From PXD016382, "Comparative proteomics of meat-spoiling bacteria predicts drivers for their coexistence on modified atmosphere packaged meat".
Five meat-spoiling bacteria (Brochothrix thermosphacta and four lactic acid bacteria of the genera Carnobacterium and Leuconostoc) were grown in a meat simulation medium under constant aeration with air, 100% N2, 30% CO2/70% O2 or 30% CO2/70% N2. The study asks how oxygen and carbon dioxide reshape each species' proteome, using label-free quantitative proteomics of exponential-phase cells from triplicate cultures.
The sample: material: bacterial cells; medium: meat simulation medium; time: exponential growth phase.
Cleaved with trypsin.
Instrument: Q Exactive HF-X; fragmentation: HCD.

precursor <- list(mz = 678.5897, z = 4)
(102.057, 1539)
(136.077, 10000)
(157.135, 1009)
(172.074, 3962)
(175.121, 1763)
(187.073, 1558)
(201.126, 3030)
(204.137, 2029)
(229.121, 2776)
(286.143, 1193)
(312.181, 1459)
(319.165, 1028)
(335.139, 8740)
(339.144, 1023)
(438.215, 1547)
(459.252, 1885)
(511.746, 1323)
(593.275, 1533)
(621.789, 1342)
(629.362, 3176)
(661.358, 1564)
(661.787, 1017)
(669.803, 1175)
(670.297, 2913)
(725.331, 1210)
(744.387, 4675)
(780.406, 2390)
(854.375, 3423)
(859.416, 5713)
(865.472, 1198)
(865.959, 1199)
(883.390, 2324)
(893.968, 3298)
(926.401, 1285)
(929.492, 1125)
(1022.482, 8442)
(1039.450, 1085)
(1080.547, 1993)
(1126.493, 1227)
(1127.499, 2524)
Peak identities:
136.077	immonium Y
854.375	b(8)
893.968	y(17) 2+
780.406	y(14) 2+
204.137	y(2)
1080.547	y(10)
661.358	y(6)
438.215	b(4)
102.057	immonium E
725.331	b(7)
286.143	internal LN(+0.98)G
929.492	y(18) 2+
1039.450	b(11)
319.165	y(3)
339.144	b(3)
Sequence: NSHVTEGEAGGITQHIGAYQTQLN(+0.98)GK
Confidence: fairly confident
Calculated mass: 2710.2947 Da; Error: +12.9 ppm; Matched intensity: 34%; Bond coverage: 11 of 25; Observed mass: 2710.330 Da; Order not fixed by the main ion series: N1-H3, T5-G7, T13-I16, G17-Q20, T21-L23, G25-K26